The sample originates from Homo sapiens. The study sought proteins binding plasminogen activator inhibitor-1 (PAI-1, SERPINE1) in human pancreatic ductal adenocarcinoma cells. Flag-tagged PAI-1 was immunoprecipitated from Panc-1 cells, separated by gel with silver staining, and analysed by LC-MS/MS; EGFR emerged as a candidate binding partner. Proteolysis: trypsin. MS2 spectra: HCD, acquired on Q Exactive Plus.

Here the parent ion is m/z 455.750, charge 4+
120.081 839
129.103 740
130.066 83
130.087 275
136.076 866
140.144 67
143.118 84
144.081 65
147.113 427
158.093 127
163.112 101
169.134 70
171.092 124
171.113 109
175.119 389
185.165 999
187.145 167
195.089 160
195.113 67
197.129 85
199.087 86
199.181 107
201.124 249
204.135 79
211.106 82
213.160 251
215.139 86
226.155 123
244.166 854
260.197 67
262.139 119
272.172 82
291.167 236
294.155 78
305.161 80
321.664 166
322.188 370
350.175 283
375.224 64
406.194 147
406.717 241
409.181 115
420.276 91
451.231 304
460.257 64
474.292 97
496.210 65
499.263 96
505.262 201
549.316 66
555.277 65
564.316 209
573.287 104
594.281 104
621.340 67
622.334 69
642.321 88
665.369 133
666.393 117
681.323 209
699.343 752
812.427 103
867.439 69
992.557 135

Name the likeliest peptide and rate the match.
LVARPEPATGYTLEFR (0.99)

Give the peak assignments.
[(120.081, "imm. F"), (136.076, "imm. Y"), (158.093, "y1-NH3"), (175.119, "y1"), (185.165, "a2"), (213.160, "b2"), (305.161, "y2-NH3"), (322.188, "y2"), (451.231, "y3"), (564.316, "y4"), (642.321, "y11++"), (665.369, "y5"), (666.393, "b6"), (867.439, "y7-H2O"), (992.557, "b10")]

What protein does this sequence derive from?
Fascin (FSCN1, Q16658), residues 202 to 217.

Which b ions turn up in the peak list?
b2, b6 and b10.